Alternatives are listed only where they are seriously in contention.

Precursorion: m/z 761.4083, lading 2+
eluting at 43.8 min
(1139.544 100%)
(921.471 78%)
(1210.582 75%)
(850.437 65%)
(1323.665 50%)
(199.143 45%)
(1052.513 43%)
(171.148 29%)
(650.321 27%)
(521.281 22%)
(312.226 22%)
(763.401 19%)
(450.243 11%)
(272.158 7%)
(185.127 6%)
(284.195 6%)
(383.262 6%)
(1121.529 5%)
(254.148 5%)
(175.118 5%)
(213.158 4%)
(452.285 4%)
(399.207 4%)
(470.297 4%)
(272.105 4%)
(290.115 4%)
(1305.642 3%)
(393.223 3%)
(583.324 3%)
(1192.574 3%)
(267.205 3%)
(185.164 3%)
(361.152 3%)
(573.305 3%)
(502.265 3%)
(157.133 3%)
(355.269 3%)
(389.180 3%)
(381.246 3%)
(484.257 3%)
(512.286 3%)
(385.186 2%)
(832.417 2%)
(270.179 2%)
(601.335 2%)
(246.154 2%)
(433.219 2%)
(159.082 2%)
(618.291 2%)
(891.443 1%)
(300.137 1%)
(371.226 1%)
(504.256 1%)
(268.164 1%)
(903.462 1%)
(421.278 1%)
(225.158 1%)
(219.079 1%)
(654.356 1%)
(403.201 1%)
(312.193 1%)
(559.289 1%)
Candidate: VVLASMASLEAGFAR
Match probability: 0.99
Mods: none
Formula: C67H112N18O20S
Theoretical neutral mass: 1520.8021 Da
Matched intensity: 94%
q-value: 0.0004
Neutral mass: 1520.802 Da
Residues the ladder does not order: none
Assigned peaks: 175.118 = y1, 246.154 = y2, 393.223 = y3, 450.243 = y4, 521.281 = y5, 650.321 = y6, 763.401 = y7, 850.437 = y8, 921.471 = y9, 1052.513 = y10, 1139.544 = y11, 1210.582 = y12, 1323.665 = y13, 199.143 = b2, 312.226 = b3, 383.262 = b4, 470.297 = b5, 601.335 = b6, 433.219 = y4-NH3, 504.256 = y5-NH3, 903.462 = y9-H2O, 1121.529 = y11-H2O, 1192.574 = y12-H2O, 1305.642 = y13-H2O, 452.285 = b5-H2O, 583.324 = b6-H2O, 654.356 = b7-H2O, 171.148 = a2, 355.269 = a4, 157.133 = internal-LA-CO, 185.127 = internal-LA, 185.164 = internal-VL-CO, 213.158 = internal-VL, 219.079 = internal-SM, 254.148 = internal-LAS-H2O, 272.105 = internal-ASM-H2O, 272.158 = internal-LAS, 284.195 = internal-VLA, 290.115 = internal-ASM, 361.152 = internal-ASMA, 371.226 = internal-VLAS, 403.201 = internal-LASM

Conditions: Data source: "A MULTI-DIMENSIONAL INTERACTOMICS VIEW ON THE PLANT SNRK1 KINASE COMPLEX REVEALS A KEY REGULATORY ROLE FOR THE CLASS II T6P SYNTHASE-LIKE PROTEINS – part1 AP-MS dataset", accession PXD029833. The sample is from Arabidopsis thaliana. The peptides result from digestion with trypsin.